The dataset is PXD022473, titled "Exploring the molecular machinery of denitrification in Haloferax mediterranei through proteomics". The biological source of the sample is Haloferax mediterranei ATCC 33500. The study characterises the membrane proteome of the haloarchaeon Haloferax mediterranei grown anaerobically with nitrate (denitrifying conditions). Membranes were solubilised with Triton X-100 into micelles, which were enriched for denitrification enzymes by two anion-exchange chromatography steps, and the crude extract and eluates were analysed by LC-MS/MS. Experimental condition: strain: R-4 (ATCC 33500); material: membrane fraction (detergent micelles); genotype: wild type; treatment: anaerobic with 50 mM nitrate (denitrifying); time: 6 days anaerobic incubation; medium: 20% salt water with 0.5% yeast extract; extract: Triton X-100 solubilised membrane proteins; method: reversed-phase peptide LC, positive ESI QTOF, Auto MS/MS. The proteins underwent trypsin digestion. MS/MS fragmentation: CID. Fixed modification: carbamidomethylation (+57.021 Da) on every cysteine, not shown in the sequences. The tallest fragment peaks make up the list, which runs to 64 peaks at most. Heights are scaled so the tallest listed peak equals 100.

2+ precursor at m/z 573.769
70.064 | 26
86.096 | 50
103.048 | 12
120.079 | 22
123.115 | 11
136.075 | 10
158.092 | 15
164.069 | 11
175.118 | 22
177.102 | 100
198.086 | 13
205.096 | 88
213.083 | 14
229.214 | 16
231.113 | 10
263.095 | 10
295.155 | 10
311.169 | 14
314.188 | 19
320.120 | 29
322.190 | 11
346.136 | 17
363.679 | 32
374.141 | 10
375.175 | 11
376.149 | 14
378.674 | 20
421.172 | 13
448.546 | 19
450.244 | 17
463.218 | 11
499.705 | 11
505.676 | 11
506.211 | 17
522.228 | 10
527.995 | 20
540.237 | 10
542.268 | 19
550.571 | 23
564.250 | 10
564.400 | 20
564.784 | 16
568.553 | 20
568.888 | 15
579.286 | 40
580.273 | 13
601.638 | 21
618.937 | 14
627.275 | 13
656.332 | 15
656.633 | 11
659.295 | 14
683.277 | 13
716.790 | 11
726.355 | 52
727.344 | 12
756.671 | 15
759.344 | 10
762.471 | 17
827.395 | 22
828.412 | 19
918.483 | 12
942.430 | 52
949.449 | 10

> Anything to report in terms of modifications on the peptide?
None to report.

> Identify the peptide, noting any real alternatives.
GFDTFEQFR
Match confidence: 0.99

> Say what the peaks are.
imm. F: 120.079
y1-NH3: 158.092
y1: 175.118
a2: 177.102
b2: 205.096
b3: 320.120
y2: 322.190
y5++: 363.679
b4: 421.172
y3: 450.244
y4: 579.286
y5: 726.355
y6: 827.395
y7: 942.430

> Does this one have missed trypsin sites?
No site was missed.

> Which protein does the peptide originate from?
Uncharacterized protein (HFX_2910, I3R8M0), residues 80 to 88.

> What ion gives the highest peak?
The annotation at m/z 177.102 is a2, which stands for the first 2 residues (GF), charge 1+, minus CO.